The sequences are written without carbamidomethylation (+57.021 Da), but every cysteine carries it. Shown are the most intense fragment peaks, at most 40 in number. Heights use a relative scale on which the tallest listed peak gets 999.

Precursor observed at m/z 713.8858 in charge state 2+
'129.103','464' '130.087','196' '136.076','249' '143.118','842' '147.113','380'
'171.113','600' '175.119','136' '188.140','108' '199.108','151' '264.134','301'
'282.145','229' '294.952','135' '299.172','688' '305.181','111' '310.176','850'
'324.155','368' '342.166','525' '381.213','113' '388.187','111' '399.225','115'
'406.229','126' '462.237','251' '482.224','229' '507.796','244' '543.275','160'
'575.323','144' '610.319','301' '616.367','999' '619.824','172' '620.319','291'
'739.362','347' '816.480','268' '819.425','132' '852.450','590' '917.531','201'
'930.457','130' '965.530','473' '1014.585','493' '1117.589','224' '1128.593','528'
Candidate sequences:
- GLQYLLEKGDYK, probability 0.99
PTMs: none
Monoisotopic mass: 1425.7504 Da
Share of listed intensity explained: 62%
Bonds covered: 9 of 11
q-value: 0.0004
Species: Homo sapiens
Precursor neutral mass: 1425.757 Da
Order not shown by the fragments: G1-L2, G9-D10
Annotation: 310.176 = y2, 143.118 = a2, 299.172 = b3, 171.113 = b2, 852.450 = y7, 1128.593 = y9, 965.530 = y8, 129.103 = y1-H2O, 147.113 = y1, 739.362 = y6, 610.319 = y5, 620.319 = y10-NH3²⁺, 462.237 = b4, 136.076 = imm. Y, 282.145 = b3-NH3, 482.224 = y4, 1117.589 = b10, 130.087 = y1-NH3, 619.824 = y10-H2O²⁺, 575.323 = b5

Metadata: Sample: Homo sapiens. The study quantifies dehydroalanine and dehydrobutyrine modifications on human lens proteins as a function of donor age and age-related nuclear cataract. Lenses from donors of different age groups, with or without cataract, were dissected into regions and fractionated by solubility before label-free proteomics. Enzyme used for proteolysis: trypsin. Fragmentation by HCD; spectra measured on Q Exactive.